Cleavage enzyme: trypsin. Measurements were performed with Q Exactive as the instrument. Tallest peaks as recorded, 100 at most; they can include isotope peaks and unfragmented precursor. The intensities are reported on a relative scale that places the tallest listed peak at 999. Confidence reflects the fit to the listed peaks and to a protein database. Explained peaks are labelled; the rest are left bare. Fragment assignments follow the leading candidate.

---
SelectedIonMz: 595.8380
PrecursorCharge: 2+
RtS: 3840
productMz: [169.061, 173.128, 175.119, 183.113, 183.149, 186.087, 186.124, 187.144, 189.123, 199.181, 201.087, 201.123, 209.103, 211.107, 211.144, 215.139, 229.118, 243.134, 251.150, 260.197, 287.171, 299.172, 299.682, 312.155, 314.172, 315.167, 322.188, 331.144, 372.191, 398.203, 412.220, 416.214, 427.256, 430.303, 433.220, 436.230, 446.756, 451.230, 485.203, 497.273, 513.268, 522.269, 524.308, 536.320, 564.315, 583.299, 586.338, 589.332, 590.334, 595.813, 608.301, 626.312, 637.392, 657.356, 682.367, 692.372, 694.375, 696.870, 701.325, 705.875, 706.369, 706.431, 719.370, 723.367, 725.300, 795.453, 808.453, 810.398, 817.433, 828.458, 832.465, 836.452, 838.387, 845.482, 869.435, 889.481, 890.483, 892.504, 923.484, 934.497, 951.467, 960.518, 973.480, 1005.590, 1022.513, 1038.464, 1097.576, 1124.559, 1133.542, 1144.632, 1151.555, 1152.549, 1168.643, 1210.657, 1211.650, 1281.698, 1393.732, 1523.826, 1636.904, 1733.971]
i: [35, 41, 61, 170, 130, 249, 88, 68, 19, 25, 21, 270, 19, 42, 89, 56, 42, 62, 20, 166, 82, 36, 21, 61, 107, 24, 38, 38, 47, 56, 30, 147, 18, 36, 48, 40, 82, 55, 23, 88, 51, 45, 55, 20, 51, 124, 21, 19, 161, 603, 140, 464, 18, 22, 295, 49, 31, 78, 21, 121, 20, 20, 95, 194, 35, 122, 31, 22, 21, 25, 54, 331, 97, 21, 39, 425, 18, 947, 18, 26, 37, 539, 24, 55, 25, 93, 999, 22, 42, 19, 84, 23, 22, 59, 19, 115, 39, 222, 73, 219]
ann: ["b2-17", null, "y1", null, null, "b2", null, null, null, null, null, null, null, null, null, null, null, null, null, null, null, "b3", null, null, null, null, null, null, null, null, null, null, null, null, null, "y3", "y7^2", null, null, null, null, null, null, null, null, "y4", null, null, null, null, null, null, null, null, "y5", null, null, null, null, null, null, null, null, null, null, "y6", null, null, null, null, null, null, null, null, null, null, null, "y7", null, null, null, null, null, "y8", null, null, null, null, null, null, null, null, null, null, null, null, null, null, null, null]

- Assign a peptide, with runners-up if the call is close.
  ANLPIVFFNR (confidence 99%)
Further peaks fit a co-eluting peptide: EVTGKEPLIEAIHAGLEC(cam)GIIK (4+, m/z 595.08): 229.118 -> b2, 260.197 -> y2, 430.303 -> y4, 590.334 -> y5, 832.465 -> y7, 889.481 -> y8, 960.518 -> y9, 1097.576 -> y10, 1210.657 -> y11, 1281.698 -> y12, 1523.826 -> y14, 1636.904 -> y15, 1733.971 -> y16